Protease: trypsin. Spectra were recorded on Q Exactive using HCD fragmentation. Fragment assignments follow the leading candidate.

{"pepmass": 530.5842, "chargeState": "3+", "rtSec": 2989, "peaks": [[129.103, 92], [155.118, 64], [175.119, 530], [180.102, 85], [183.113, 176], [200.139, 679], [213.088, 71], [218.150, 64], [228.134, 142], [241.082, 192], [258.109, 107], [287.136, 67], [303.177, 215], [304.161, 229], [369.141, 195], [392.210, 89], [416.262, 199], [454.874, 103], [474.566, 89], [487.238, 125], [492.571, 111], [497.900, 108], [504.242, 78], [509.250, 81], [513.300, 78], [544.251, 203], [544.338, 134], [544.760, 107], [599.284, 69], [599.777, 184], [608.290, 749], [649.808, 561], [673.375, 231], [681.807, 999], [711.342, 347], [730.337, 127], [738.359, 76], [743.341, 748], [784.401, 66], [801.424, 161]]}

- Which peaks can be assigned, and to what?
  175.12 y(1), 304.16 y(2), 504.24 y(4), 730.34 y(6), 487.24 y(8) 2+, 608.29 y(10) 2+, 681.81 y(11) 2+, 454.87 y(11) 3+, 492.57 y(12) 3+, 228.13 b(2), 287.14 y(2)-NH3, 599.28 y(10)-H2O 2+, 599.78 y(10)-NH3 2+, 649.81 y(11)-CH4SO 2+, 200.14 a(2), 509.25 parent-CH4SO 3+

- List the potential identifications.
  NLM[+15.9949]QNSRPEAEER (99%)